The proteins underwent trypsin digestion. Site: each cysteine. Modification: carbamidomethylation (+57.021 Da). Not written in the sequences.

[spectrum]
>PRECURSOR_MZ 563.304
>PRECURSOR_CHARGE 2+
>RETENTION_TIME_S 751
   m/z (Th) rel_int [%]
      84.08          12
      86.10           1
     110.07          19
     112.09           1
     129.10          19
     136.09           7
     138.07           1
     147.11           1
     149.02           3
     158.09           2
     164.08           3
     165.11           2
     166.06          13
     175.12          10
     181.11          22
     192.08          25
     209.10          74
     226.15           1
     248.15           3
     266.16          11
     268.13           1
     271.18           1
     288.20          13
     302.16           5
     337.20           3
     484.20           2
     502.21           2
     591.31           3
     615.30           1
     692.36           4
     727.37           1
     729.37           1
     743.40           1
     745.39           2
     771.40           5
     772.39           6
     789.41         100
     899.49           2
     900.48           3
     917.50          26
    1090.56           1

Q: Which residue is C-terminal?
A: Arginine (R).

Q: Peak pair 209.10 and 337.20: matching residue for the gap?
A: The two peaks differ by 128.10; this matches lysine (K), residue mass 128.09.

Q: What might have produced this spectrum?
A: AHKPTSSELR, 99%

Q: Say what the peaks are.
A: y1 175.12; y2 288.20; y5 591.31; y6 692.36; y7 789.41; y8 917.50; b2 209.10; b3 337.20; y1-NH3 158.09; y2-NH3 271.18; y7-H2O 771.40; y7-NH3 772.39; y8-H2O 899.49; y8-NH3 900.48; a2 181.11; int KP 226.15; int HK 266.16; int PTSSE 502.21; int PTSSEL 615.30; immonium K-NH3 84.08; immonium L/I 86.10; immonium H 110.07; immonium R-NH3 112.09